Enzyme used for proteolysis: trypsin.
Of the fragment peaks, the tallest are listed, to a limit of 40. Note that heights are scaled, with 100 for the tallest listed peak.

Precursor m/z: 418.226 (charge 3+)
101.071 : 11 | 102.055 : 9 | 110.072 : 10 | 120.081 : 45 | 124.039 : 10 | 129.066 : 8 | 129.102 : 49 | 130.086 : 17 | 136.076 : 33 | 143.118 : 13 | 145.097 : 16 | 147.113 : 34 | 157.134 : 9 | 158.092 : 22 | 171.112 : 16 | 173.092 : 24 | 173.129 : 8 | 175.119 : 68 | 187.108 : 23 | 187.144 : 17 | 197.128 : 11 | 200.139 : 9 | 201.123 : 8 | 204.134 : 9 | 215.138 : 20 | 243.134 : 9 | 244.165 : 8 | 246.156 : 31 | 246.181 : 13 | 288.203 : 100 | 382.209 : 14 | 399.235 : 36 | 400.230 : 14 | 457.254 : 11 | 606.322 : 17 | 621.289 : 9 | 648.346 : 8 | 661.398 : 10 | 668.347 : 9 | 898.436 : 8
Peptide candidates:
1. LGAIETHVADAR: 90%
Mods: none
Formula: C53H89N17O18
Calculated monoisotopic mass: 1251.6571 Da
Explained intensity: 23%
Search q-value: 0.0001
Neutral mass: 1251.656 Da
Order taken from the database: L1-G2, A3-I4, E5-T6, H7-D10
Matched peaks:
101.071 : 11 (none) | 102.055 : 9 (E immonium) | 110.072 : 10 (H immonium) | 120.081 : 45 (none) | 124.039 : 10 (none) | 129.066 : 8 (none) | 129.102 : 49 (none) | 130.086 : 17 (none) | 136.076 : 33 (none) | 143.118 : 13 (a2) | 145.097 : 16 (none) | 147.113 : 34 (none) | 157.134 : 9 (none) | 158.092 : 22 (y1-NH3) | 171.112 : 16 (b2) | 173.092 : 24 (none) | 173.129 : 8 (none) | 175.119 : 68 (y1) | 187.108 : 23 (none) | 187.144 : 17 (none) | 197.128 : 11 (none) | 200.139 : 9 (none) | 201.123 : 8 (none) | 204.134 : 9 (none) | 215.138 : 20 (none) | 243.134 : 9 (none) | 244.165 : 8 (none) | 246.156 : 31 (y2) | 246.181 : 13 (none) | 288.203 : 100 (none) | 382.209 : 14 (none) | 399.235 : 36 (none) | 400.230 : 14 (none) | 457.254 : 11 (none) | 606.322 : 17 (none) | 621.289 : 9 (none) | 648.346 : 8 (none) | 661.398 : 10 (none) | 668.347 : 9 (y6) | 898.436 : 8 (y8)